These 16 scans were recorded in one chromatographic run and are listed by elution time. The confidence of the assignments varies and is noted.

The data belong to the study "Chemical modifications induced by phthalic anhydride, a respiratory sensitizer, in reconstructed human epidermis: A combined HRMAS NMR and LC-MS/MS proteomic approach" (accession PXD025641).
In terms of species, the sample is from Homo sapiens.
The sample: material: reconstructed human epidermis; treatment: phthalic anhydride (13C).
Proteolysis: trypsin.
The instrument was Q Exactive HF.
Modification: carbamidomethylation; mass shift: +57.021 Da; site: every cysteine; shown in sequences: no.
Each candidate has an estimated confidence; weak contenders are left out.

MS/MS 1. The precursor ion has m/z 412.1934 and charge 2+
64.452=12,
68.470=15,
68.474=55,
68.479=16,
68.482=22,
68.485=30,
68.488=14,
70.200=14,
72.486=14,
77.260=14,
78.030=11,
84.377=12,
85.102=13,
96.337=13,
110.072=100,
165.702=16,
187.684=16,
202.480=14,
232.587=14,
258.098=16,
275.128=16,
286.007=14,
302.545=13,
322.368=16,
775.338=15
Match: HHEASSR (weak)
Peak labels: 110.072 [immonium H] | 275.128 [b2]

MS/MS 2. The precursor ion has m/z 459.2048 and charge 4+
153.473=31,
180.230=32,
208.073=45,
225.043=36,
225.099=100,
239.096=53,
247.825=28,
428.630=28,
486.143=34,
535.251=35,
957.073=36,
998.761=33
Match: SHQEDRAGHGHSADSSR (weak)
Peak labels: 225.099 [b2] | 535.251 [y5]

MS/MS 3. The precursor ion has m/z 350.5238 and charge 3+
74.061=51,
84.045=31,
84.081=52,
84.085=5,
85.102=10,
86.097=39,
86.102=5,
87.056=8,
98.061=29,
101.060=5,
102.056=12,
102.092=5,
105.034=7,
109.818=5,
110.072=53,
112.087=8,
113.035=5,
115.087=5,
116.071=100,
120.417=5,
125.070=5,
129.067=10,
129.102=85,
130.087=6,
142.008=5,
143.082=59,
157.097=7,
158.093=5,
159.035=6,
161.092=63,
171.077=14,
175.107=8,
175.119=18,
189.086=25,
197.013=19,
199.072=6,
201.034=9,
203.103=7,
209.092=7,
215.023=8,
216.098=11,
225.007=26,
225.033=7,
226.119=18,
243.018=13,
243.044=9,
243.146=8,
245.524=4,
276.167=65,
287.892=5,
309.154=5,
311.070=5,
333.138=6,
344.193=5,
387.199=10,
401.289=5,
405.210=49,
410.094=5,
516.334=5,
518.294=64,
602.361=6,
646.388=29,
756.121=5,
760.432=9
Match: STTNKLETR (very strong)
Molecular formula: C42H76N14O17 | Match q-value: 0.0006 | Protein match: Plakophilin-1 (PKP1, Q13835) | Residues whose order the peaks leave open: S1-T2
Peak labels: 74.061 [immonium T] | 84.045 [immonium E-H2O] | 84.081 [immonium K-NH3] | 86.097 [immonium L/I] | 87.056 [immonium N] | 102.056 [immonium E] | 112.087 [immonium R-NH3] | 158.093 [y1-NH3] | 161.092 [a2] | 171.077 [b2-H2O] | 175.119 [y1] | 189.086 [b2] | 276.167 [y2] | 344.193 [internal TNK] | 387.199 [y3-H2O] | 405.210 [y3] | 518.294 [y4] | 646.388 [y5] | 760.432 [y6]

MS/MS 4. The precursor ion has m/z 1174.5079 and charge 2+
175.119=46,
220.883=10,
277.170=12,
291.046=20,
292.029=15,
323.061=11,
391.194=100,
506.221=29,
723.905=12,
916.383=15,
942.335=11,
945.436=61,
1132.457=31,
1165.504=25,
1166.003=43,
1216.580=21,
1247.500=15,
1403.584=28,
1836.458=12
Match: RQGSSVSQDRDSEGHSEDSER (strong)
Molecular formula: C88H142N34O42 | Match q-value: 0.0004 | Protein match: Filaggrin (FLG, P20930) | Residues whose order the peaks leave open: R1-D9, S12-E13, G14-E17, S19-E20
Peak labels: 175.119 [y1] | 391.194 [y3] | 506.221 [y4] | 916.383 [y8] | 945.436 [b9] | 1132.457 [y10] | 1165.504 [precursor-H2O^2] | 1166.003 [precursor-NH3^2] | 1216.580 [b11] | 1247.500 [y11] | 1403.584 [y12]

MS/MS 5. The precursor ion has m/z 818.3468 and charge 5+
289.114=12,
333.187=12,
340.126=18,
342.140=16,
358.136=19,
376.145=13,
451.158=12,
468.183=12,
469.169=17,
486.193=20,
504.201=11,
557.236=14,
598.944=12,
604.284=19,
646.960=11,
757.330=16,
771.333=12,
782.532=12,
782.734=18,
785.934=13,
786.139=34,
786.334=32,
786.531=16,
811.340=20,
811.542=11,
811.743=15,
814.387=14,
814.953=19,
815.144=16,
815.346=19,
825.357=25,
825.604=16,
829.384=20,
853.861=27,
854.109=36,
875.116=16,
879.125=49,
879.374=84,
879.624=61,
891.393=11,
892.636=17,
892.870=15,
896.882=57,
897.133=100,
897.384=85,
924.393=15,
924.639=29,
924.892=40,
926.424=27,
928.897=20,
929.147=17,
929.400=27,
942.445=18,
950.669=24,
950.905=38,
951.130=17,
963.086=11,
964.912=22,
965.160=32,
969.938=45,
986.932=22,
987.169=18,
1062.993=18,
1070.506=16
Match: GSSGSQATDSEGHSEDSDTQSVSGHGQAGHHQQSHQESAR (strong)
Molecular formula: C157H239N59O71 | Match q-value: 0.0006 | Protein match: Filaggrin (FLG, P20930) | Residues whose order the peaks leave open: G1-G4, A7-H13, S14-Q20, S21-V22, G26-H30, S34-E37, S38-R40
Peak labels: 289.114 [b4] | 333.187 [y3] | 358.136 [b5-H2O] | 376.145 [b5] | 469.169 [internal HSED] | 486.193 [b6-H2O] | 504.201 [b6] | 557.236 [b7-H2O] | 598.944 [y16^3] | 604.284 [y10^2] | 646.960 [y18^3] | 814.387 [y7] | 814.953 [precursor-NH3^5] | 829.384 [y15^2] | 926.424 [y17^2] | 942.445 [y8] | 963.086 [y27^3] | 969.938 [y18^2] | 1062.993 [y20^2] | 1070.506 [y9]

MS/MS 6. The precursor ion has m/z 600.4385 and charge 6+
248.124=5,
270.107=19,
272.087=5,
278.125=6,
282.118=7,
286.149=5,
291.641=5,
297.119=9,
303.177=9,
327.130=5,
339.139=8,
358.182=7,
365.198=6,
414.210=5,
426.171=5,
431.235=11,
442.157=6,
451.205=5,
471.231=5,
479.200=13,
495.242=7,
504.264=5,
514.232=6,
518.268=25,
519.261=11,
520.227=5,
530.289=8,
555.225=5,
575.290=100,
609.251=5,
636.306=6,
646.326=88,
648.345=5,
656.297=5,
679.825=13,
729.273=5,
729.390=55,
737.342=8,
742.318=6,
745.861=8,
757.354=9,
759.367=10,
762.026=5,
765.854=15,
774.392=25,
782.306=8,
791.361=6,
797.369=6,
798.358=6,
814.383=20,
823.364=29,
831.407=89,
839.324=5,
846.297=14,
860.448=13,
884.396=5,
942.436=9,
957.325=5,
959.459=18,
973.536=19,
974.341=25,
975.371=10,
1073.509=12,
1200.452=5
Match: RGSGHSESSDSEVHSWGSHTHSGHIQGQAGSQQR (strong)
Molecular formula: C144H217N55O55 | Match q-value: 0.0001 | Protein match: Filaggrin-2 (FLG2, Q5D862) | Residues whose order the peaks leave open: R1-G4, E7-S8, S9-H14, S15-T20, H21-I25, Q33-R34
Peak labels: 248.124 [b5^2] | 282.118 [internal SGH] | 286.149 [y2-NH3] | 291.641 [b6^2] | 303.177 [y2] | 339.139 [internal GSGH] | 358.182 [b4] | 414.210 [y3-NH3] | 431.235 [y3] | 471.231 [y9-H2O^2] | 495.242 [b5] | 518.268 [y4] | 575.290 [y5] | 646.326 [y6] | 737.342 [y14-NH3^2] | 745.861 [y14^2] | 757.354 [y7-NH3] | 774.392 [y7] | 798.358 [b8] | 814.383 [y8-NH3] | 831.407 [y8] | 942.436 [y9-NH3] | 959.459 [y9] | 1073.509 [y20^2]

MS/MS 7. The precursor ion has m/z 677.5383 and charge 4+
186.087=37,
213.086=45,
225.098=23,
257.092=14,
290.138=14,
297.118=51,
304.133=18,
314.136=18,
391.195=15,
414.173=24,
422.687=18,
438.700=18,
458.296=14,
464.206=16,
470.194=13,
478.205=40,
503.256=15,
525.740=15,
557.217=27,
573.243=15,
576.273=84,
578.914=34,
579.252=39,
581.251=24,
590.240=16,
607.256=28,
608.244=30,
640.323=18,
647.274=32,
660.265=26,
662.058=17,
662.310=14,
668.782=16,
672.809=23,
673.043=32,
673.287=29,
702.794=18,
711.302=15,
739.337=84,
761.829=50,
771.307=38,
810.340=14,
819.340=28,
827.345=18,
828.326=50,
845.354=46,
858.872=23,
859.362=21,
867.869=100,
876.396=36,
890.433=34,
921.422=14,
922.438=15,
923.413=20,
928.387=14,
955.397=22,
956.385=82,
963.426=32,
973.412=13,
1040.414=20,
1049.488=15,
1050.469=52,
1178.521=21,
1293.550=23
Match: QGQSSHYGQPDTQDQSSHYGQTDR (very strong)
Molecular formula: C109H159N37O45 | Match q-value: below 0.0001 | Protein match: Repetin (RPTN, Q6XPR3) | Residues whose order the peaks leave open: Q1-G2, Q3-G8, G20-Q21, T22-R24
Peak labels: 186.087 [b2] | 213.086 [internal PD] | 225.098 [internal SH] | 297.118 [b3-NH3] | 304.133 [b6-H2O^2] | 314.136 [internal PDT] | 391.195 [y3] | 414.173 [b8-H2O^2] | 438.700 [y7^2] | 470.194 [b5-H2O] | 478.205 [b9-H2O^2] | 525.740 [y9^2] | 557.217 [internal PDTQD] | 576.273 [y5] | 578.914 [y15^3] | 579.252 [y15^3 M+1] | 581.251 [y10-NH3^2] | 607.256 [b6-H2O] | 608.244 [b6-NH3] | 647.274 [y11^2] | 673.043 [precursor-H2O^4] | 673.287 [precursor-NH3^4] | 702.794 [y12-NH3^2] | 711.302 [y12^2] | 739.337 [y6] | 761.829 [y13^2] | 771.307 [b7-NH3] | 810.340 [y14-H2O^2] | 819.340 [y14^2] | 827.345 [b8-H2O] | 828.326 [b8-NH3] | 845.354 [b8] | 858.872 [y15-H2O^2] | 859.362 [y7-NH3] | 867.869 [y15^2] | 876.396 [y7] | 955.397 [b9-H2O] | 956.385 [b9-NH3] | 963.426 [y8] | 973.412 [b9] | 1050.469 [y9] | 1178.521 [y10] | 1293.550 [y11]

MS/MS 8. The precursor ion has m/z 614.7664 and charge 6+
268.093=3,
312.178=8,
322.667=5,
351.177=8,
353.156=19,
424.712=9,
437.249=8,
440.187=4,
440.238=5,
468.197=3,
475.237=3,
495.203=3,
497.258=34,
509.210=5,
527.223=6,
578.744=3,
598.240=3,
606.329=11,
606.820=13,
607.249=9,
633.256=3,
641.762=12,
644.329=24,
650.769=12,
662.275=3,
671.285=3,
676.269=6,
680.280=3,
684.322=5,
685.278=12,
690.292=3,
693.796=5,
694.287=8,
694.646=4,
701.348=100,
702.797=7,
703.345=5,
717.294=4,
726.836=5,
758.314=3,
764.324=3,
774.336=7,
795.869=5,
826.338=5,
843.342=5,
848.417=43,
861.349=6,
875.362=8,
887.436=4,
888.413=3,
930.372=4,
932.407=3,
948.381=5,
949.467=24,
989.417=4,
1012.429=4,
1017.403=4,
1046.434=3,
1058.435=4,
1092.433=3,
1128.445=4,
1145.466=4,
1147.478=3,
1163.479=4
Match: SHQSSYGQHGSGSSQSSGYGQHGSSSGQTFGFGQHR (very strong)
Molecular formula: C151H215N53O57 | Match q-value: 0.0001 | Protein match: Filaggrin-2 (FLG2, Q5D862) | Residues whose order the peaks leave open: S1-Q3, G7-Q8, G10-S11, S17-H22, G23-Q28, H35-R36
Peak labels: 312.178 [y2] | 322.667 [y5^2] | 351.177 [y6^2] | 353.156 [b3] | 424.712 [y7^2] | 440.187 [b4] | 440.238 [y3] | 475.237 [y8^2] | 497.258 [y4] | 509.210 [b5-H2O] | 527.223 [b5] | 578.744 [b11^2] | 598.240 [b12-H2O^2] | 607.249 [b12^2] | 641.762 [b13-H2O^2] | 644.329 [y5] | 650.769 [b13^2] | 684.322 [y6-NH3] | 685.278 [b14-H2O^2] | 690.292 [b6] | 694.287 [b14^2] | 694.646 [y20^3] | 701.348 [y6] | 726.836 [y14^2] | 758.314 [b15^2] | 848.417 [y7] | 875.362 [b8] | 949.467 [y8] | 1012.429 [b9]

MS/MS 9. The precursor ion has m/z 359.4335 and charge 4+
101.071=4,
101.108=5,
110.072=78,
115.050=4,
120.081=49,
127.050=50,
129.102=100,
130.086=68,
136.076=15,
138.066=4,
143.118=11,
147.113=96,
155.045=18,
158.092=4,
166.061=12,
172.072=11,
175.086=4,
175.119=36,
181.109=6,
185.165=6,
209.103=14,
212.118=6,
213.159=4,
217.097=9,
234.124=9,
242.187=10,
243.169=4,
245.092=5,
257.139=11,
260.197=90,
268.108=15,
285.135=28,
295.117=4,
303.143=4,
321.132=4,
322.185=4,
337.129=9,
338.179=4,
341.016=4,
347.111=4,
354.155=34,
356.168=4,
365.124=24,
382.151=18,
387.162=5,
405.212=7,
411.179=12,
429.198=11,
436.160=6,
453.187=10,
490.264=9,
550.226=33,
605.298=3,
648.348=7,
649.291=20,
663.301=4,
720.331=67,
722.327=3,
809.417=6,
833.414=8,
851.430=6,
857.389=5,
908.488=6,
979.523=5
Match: GNFHAVYRDDLK (very strong)
Molecular formula: C64H95N19O19 | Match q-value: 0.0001 | Protein match: Protein S100-A8 (S100A8, P05109) | Residues whose order the peaks leave open: G1-N2, F3-H4, Y7-D10
Peak labels: 101.108 [immonium K] | 110.072 [immonium H] | 120.081 [immonium F] | 129.102 [y1-H2O] | 130.086 [y1-NH3] | 136.076 [immonium Y] | 147.113 [y1] | 155.045 [b2-NH3] | 172.072 [b2] | 181.109 [internal HA-CO] | 209.103 [internal HA] | 242.187 [y2-H2O] | 243.169 [y2-NH3] | 257.139 [internal FH-CO] | 260.197 [y2] | 285.135 [internal FH] | 387.162 [internal RDD] | 405.212 [y6^2] | 490.264 [y8^2] | 550.226 [internal YRDD] | 809.417 [y6] | 908.488 [y7] | 979.523 [y8]

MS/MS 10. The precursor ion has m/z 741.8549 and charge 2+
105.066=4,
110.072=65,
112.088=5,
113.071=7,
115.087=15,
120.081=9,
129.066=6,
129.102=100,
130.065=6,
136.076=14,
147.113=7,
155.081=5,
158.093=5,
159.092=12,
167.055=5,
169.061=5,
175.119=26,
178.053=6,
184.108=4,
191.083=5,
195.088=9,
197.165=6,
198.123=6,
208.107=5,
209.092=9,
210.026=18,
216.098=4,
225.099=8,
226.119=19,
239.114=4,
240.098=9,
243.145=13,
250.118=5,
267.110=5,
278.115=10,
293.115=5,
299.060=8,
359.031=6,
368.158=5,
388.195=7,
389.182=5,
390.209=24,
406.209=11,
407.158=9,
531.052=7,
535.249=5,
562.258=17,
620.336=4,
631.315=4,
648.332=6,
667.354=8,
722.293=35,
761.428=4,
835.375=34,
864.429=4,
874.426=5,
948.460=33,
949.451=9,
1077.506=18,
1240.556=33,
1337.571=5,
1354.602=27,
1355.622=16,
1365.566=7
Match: KNYELLCGDNTR (very strong)
Molecular formula: C61H99N19O22S | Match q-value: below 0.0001 | Protein match: Serotransferrin (TF, Q29443) | Residues whose order the peaks leave open: G8-D9, N10-T11
Peak labels: 112.088 [immonium R-NH3] | 136.076 [immonium Y] | 158.093 [y1-NH3] | 175.119 [y1] | 216.098 [internal NT] | 226.119 [b2-NH3] | 243.145 [b2] | 250.118 [internal NY-CO] | 278.115 [internal NY] | 293.115 [internal YE] | 388.195 [b3-H2O] | 389.182 [b3-NH3] | 390.209 [y3] | 406.209 [b3] | 407.158 [internal NYE] | 535.249 [b4] | 562.258 [y5] | 620.336 [a5] | 631.315 [b5-NH3] | 648.332 [b5] | 722.293 [y6] | 761.428 [b6] | 835.375 [y7] | 948.460 [y8] | 1077.506 [y9] | 1240.556 [y10] | 1337.571 [y11-NH3] | 1354.602 [y11]

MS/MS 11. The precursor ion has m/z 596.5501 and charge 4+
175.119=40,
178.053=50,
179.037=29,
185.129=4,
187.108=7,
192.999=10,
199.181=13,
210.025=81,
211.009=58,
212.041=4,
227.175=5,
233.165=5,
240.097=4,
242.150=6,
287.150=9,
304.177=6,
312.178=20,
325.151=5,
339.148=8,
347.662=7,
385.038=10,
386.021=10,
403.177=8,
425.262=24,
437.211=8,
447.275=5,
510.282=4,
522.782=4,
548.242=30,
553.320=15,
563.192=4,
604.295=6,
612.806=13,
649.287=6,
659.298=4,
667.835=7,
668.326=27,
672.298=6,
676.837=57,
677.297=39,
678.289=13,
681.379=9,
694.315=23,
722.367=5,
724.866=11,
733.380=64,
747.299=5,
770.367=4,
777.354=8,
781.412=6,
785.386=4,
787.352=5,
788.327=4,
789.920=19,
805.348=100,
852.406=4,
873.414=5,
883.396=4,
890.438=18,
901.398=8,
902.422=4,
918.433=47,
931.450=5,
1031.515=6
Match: FREDEQLLQEREEQQLHR (very strong)
Molecular formula: C100H159N33O35 | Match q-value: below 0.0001 | Protein match: Trichohyalin (TCHH, Q07283) | Residues whose order the peaks leave open: F1-R2, E3-D4, E10-E13
Peak labels: 175.119 [y1] | 199.181 [internal LL-CO] | 227.175 [internal LL] | 242.150 [internal QL] | 287.150 [b2-NH3] | 304.177 [b2] | 312.178 [y2] | 339.148 [b5^2] | 403.177 [b6^2] | 425.262 [y3] | 548.242 [b4] | 553.320 [y4] | 604.295 [y9-NH3^2] | 612.806 [y9^2] | 667.835 [y10-H2O^2] | 668.326 [y10-NH3^2] | 676.837 [y10^2] | 681.379 [y5] | 724.866 [y11-NH3^2] | 733.380 [y11^2] | 777.354 [a6] | 781.412 [y12-NH3^2] | 788.327 [b6-NH3] | 789.920 [y12^2] | 805.348 [b6] | 890.438 [a7] | 901.398 [b7-NH3] | 918.433 [b7] | 1031.515 [b8]

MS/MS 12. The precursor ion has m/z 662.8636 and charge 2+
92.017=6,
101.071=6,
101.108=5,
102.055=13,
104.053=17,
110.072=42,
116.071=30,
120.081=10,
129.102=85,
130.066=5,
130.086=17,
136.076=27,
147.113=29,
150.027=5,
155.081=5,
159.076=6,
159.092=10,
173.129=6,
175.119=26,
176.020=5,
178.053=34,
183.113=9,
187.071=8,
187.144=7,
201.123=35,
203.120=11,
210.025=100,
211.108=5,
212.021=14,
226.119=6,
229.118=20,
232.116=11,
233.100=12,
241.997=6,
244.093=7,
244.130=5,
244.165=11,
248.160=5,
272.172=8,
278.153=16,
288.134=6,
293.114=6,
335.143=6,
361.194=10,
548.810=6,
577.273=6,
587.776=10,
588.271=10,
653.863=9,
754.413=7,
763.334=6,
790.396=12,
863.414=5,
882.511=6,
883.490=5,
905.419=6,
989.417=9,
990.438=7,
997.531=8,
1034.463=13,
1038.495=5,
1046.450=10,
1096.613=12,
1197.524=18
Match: EVVDKYSLIMK (very strong)
Molecular formula: C60H101N13O18S | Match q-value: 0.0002 | Protein match: Desmocollin-3 (DSC3, Q14574) | Residues whose order the peaks leave open: E1-V2, Y6-I9
Peak labels: 101.108 [immonium K] | 102.055 [a1] | 104.053 [immonium M] | 129.102 [y1-H2O] | 130.086 [y1-NH3] | 136.076 [immonium Y] | 147.113 [y1] | 201.123 [a2] | 211.108 [b2-H2O] | 229.118 [b2] | 278.153 [y2] | 548.810 [y9^2] | 653.863 [precursor-H2O^2] | 754.413 [y6] | 882.511 [y7] | 997.531 [y8] | 1096.613 [y9]

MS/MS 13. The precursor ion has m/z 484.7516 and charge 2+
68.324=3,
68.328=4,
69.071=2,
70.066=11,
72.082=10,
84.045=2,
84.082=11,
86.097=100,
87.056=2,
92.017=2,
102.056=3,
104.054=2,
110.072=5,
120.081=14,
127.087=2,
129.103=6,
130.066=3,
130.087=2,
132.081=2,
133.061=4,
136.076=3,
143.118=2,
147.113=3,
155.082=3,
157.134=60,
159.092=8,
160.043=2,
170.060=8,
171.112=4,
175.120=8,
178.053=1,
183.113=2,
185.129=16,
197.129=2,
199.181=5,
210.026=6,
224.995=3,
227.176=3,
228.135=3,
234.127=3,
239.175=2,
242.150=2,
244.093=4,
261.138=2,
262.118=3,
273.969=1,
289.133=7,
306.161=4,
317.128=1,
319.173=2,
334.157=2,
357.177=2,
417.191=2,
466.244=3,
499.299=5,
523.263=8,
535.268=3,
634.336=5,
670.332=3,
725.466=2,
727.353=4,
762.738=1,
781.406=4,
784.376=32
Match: ALGGFGFGSR (very strong)
Molecular formula: C44H65N13O12 | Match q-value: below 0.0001 | Protein match: Keratin, type II cytoskeletal 79 (KRT79, Q5XKE5) | Residues whose order the peaks leave open: A1-L2, G8-S9
Peak labels: 86.097 [immonium L/I] | 120.081 [immonium F] | 143.118 [internal LG-CO] | 157.134 [a2] | 171.112 [internal LG] | 175.120 [y1] | 185.129 [b2] | 228.135 [internal LGG] | 242.150 [b3] | 262.118 [internal GGF] | 319.173 [y3] | 466.244 [y4] | 523.263 [y5] | 670.332 [y6] | 727.353 [y7] | 784.376 [y8]

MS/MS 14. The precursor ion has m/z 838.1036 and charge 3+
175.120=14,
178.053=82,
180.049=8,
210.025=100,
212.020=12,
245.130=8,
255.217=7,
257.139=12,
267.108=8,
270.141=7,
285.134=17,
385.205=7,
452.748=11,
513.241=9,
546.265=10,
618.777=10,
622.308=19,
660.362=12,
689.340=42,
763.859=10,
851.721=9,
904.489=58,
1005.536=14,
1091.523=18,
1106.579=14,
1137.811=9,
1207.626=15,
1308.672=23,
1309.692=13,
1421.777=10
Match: HFSIHPDTGVITTTTPFLDREK (strong)
Molecular formula: C113H174N30O35 | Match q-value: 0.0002 | Protein match: Desmocollin-1 (DSC1, Q08554) | Residues whose order the peaks leave open: H1-F2, S3-H5, P6-V10, P16-F17, L18-K22
Peak labels: 257.139 [a2] | 285.134 [b2] | 452.748 [y7^2] | 546.265 [b10^2] | 622.308 [b5] | 660.362 [y5] | 904.489 [y7] | 1005.536 [y8] | 1091.523 [b10] | 1106.579 [y9] | 1207.626 [y10] | 1308.672 [y11] | 1421.777 [y12]

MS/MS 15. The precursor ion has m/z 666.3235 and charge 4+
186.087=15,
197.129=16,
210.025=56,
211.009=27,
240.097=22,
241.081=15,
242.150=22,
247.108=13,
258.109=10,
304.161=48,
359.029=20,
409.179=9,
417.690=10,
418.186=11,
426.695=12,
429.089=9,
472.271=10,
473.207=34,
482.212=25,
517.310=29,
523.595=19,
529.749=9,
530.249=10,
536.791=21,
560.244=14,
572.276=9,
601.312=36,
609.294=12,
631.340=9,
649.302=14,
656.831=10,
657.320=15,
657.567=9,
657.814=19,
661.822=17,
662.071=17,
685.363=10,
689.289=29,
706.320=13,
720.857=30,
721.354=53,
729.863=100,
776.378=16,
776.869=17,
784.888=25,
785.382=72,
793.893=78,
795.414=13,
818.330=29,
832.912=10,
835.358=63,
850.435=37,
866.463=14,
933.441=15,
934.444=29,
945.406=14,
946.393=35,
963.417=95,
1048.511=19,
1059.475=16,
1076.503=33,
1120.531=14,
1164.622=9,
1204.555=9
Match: QYREEEQLQQEEEQLLREER (strong)
Molecular formula: C110H176N34O43 | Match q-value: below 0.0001 | Protein match: Trichohyalin (TCHH, Q07283) | Residues whose order the peaks leave open: Q1-E5, Q10-E11, Q14-E18, E19-R20
Peak labels: 240.097 [internal EQ-H2O] | 242.150 [internal QL] | 258.109 [internal EQ] | 304.161 [y2] | 409.179 [b6-H2O^2] | 418.186 [b6^2] | 472.271 [y7^2] | 473.207 [b7-H2O^2] | 482.212 [b7^2] | 529.749 [b8-H2O^2] | 530.249 [b8-H2O^2 M+1] | 536.791 [y8^2] | 560.244 [b4-NH3] | 572.276 [y4-NH3] | 601.312 [y9^2] | 656.831 [y10-H2O^2] | 657.320 [y10-NH3^2] | 657.814 [b10-H2O^2] | 661.822 [precursor-H2O^4] | 662.071 [precursor-NH3^4] | 685.363 [y5-NH3] | 689.289 [b5-NH3] | 706.320 [b5] | 720.857 [y11-H2O^2] | 721.354 [y11-NH3^2] | 729.863 [y11^2] | 784.888 [y12-H2O^2] | 785.382 [y12-NH3^2] | 793.893 [y12^2] | 818.330 [b6-NH3] | 835.358 [b6] | 850.435 [y13^2] | 945.406 [b7-H2O] | 946.393 [b7-NH3] | 963.417 [b7] | 1048.511 [a8] | 1059.475 [b8-NH3] | 1076.503 [b8] | 1204.555 [b9]

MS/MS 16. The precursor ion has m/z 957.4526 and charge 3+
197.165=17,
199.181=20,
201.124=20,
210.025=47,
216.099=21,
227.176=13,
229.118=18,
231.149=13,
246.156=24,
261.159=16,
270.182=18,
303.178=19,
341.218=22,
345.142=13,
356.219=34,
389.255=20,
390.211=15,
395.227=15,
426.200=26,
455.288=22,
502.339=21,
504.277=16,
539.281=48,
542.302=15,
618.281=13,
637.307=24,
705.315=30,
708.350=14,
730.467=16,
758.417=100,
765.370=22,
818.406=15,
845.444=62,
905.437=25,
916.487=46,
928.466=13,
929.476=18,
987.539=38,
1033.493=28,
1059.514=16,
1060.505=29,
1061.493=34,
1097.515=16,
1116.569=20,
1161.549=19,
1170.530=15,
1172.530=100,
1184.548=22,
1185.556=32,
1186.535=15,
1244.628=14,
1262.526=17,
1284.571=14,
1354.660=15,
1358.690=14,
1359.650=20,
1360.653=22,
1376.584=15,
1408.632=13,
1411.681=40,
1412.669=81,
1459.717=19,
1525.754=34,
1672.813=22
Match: DLDTWYKEQSAAMSQEAASPATVQSR (strong)
Molecular formula: C121H188N34O45S | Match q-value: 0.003 | Protein match: Keratin, type I cytoskeletal 23 (KRT23, Q9C075) | Residues whose order the peaks leave open: D1-L2, D3-A12, M13-S14, P20-V23, Q24-R26
Peak labels: 201.124 [a2] | 229.118 [b2] | 345.142 [internal EQS] | 390.211 [y3] | 758.417 [y7] | 845.444 [y8] | 916.487 [y9] | 987.539 [y10] | 1116.569 [y11] | 1244.628 [y12] | 1408.632 [b12]